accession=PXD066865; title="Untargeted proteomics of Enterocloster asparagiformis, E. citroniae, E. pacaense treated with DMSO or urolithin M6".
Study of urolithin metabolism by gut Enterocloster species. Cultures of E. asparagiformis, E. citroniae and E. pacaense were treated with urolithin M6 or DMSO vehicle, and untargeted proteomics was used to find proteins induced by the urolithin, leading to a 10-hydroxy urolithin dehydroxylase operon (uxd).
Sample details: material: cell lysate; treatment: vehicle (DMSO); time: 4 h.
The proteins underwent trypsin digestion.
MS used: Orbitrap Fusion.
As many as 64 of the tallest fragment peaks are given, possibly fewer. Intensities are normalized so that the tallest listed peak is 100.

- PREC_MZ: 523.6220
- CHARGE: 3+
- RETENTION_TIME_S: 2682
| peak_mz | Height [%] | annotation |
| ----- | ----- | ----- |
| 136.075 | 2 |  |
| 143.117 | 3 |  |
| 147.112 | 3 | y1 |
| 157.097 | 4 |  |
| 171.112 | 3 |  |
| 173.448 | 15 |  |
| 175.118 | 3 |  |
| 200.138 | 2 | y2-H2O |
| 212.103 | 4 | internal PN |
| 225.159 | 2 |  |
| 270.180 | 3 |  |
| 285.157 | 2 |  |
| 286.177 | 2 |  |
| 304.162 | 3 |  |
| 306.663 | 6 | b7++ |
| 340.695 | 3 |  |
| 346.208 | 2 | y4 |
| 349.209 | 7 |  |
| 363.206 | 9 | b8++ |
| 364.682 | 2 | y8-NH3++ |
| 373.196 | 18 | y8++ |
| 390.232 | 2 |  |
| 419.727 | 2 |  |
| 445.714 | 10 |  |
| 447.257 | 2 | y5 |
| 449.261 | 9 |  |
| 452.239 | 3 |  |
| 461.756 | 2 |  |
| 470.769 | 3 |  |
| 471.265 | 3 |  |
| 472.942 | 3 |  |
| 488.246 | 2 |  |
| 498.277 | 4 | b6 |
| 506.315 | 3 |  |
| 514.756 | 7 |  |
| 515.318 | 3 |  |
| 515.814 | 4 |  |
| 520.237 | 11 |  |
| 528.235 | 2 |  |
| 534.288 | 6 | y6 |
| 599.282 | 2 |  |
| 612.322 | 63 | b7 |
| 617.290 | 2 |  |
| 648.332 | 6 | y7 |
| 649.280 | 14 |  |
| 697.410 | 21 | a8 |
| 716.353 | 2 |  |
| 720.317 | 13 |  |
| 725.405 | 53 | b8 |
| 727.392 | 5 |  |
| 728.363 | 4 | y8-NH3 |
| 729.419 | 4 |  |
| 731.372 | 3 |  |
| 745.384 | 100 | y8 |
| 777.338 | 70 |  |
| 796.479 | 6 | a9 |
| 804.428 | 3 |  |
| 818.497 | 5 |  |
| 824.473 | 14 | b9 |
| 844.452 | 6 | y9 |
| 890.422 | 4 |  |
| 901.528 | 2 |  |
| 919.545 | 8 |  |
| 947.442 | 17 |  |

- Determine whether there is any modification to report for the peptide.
  None.

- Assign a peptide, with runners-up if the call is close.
  #1 ARAGAANIVPNSTGAAK	99%

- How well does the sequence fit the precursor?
  The deviation from the calculated m/z of 523.6216 is +0.7 ppm.

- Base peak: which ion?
  The signal at m/z 745.384 is annotated y8: the last 8 residues (PNSTGAAK), charge 1+.

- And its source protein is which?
  Glyceraldehyde-3-phosphate dehydrogenase (gap, A0A3E2VDK0, Enterocloster citroniae), residues 206 to 222; number of other genes with the same peptide: 3.